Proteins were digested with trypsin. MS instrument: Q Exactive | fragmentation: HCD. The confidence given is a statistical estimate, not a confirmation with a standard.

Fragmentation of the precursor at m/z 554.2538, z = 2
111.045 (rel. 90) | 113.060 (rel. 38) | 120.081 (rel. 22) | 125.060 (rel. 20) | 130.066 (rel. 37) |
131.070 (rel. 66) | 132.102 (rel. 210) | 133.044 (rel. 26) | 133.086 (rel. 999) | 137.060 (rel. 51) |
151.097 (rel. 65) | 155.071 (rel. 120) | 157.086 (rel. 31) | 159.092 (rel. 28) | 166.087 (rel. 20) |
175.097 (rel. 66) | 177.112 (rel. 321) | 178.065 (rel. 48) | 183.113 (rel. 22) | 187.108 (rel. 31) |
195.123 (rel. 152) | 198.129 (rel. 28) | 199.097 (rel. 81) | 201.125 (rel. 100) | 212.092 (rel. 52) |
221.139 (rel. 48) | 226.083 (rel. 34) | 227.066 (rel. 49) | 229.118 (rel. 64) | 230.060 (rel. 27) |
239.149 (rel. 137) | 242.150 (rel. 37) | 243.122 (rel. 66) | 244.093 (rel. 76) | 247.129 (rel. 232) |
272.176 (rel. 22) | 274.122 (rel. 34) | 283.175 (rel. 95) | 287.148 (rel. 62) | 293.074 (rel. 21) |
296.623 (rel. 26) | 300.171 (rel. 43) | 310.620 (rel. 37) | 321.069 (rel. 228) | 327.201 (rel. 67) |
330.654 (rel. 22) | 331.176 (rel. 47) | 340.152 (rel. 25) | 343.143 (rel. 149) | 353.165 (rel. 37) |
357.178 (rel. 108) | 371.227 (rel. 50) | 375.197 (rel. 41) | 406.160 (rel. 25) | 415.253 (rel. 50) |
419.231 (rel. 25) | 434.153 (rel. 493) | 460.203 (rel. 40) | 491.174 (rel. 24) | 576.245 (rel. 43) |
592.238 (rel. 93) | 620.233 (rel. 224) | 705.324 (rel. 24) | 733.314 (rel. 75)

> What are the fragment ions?
132.102 y1 | 247.129 y2 | 321.069 b2 | 434.153 b3 | 620.233 b4 | 733.314 b5 | 229.118 y2-H2O | 357.178 y3-H2O | 133.044 a1 | 293.074 a2 | 406.160 a3 | 592.238 a4 | 705.324 a5 | 460.203 internal C[Carbamidomethyl]LW | 159.092 immonium W

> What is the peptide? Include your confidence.
C[Carbamidomethyl]C[Carbamidomethyl]LWIQDL (almost certain)

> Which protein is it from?
Adenylosuccinate lyase (ADSL, P30566), residues 172 to 179.

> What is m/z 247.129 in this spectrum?
The ion at m/z 247.129 is y2, corresponding to the last 2 residues (DL), charge 1+.

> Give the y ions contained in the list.
y1 and y2.

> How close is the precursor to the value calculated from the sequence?
Using the theoretical m/z of 554.2517, one obtains an error of +3.8 ppm.